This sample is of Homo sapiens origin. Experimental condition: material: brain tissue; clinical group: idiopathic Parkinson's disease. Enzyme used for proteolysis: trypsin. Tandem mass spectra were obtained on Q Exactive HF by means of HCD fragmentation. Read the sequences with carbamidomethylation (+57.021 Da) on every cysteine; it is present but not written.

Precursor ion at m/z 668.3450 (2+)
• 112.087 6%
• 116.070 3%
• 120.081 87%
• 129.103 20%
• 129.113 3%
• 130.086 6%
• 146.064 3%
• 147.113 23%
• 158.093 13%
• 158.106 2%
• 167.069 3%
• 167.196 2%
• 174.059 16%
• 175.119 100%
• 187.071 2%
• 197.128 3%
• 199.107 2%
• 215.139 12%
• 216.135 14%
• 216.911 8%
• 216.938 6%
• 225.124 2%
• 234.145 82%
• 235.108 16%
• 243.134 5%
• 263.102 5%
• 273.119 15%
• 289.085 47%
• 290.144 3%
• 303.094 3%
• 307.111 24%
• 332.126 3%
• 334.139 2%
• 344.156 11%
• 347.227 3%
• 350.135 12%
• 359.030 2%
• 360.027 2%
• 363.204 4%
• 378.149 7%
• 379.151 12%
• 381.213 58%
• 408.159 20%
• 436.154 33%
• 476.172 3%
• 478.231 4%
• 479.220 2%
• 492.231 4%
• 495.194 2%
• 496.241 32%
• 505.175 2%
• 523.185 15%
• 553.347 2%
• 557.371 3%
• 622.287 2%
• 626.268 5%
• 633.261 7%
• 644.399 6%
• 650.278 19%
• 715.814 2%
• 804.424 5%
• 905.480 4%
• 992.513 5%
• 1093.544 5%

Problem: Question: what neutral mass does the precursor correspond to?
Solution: It is 1334.675 Da, since (m/z − 1.00728) × 2 gives that value.

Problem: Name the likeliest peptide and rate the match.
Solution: ELTSTCSPIISK (prob. 99%)

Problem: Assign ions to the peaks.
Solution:
  234.15 y2
  436.15 int STCS
  147.11 y1
  129.10 y1-18
  216.14 y2-18
  215.14 a2
  130.09 y1-17
  644.40 y6
  243.13 b2
  992.51 y9
  804.42 y7
  1093.54 y10
  905.48 y8
  557.37 y5
  347.23 y3
  225.12 b2-18

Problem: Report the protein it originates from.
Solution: Heat shock 70 kDa protein 4 (HSPA4, P34932), residues 774 to 785.

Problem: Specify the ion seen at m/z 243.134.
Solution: m/z 243.134 is b2: the first 2 residues (EL), charge 1+.

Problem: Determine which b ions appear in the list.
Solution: b2.

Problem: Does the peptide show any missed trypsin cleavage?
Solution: None were missed.